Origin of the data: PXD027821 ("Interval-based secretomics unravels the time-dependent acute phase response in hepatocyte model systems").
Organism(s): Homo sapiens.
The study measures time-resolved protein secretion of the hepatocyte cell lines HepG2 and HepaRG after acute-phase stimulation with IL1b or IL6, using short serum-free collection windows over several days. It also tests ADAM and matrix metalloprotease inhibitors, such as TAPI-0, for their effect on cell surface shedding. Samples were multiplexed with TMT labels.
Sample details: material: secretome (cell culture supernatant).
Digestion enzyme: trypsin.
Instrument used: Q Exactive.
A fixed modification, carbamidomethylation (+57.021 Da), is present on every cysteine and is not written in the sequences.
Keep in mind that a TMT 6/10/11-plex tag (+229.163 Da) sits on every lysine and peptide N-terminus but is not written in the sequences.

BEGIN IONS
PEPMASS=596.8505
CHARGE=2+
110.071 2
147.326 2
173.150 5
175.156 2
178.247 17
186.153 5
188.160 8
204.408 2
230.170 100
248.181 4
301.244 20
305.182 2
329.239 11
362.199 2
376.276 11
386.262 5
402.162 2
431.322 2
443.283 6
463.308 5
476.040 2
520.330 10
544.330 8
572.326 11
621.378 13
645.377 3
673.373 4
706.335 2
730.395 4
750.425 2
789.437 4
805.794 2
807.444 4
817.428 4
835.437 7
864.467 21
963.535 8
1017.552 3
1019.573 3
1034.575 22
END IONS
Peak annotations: 376.276 [y(1)+ +K] | 463.308 [y(2)+ +S] | 520.330 [y(3)+ +G] | 621.378 [y(4)+ +T] | 750.425 [y(5)+ +E] | 807.444 [y(6)+ +G] | 864.467 [y(7)+ +G] | 329.239 [b(1)+ +V] | 386.262 [b(2)+ +G] | 443.283 [b(3)+ +G] | 572.326 [b(4)+ +E] | 673.373 [b(5)+ +T] | 730.395 [b(6)+ +G] | 817.428 [b(7)+ +S] | 789.437 [y(6)-H2O+] | 301.244 [a(1)+] | 544.330 [a(4)+] | 645.377 [a(5)+] | 230.170 [cleaved tag]
Candidate: VGGETGSK [99%]
Mass error: -0.0 ppm
Protein's organism: Homo sapiens
Neutral mass: 1191.686 Da